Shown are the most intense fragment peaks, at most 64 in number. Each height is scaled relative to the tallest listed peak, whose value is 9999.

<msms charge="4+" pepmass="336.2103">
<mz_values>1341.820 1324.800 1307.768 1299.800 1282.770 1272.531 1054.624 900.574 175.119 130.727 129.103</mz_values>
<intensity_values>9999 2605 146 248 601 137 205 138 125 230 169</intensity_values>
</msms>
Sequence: RRESIKQRLR
Certainty: 0.90
Also possible: n/a
Monoisotopic mass: 1340.8113 Da
Precursor mass error: +0.6 ppm
Cleavages seen: 3 of 9
Source protein: Myeloperoxidase (MPO, P05164)
Position in protein: 80-89
Measured neutral mass: 1340.812 Da
Order not shown by the fragments: R1-E3, S4-R8
Identified fragments: 175.119 = y(1) | 900.574 = y(7) | 1054.624 = b(8) | 1341.820 = precursor

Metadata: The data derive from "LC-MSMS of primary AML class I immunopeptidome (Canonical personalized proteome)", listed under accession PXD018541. This one is from Homo sapiens. Data were acquired on peptides that had not been treated with a protease. Spectra from Q Exactive HF.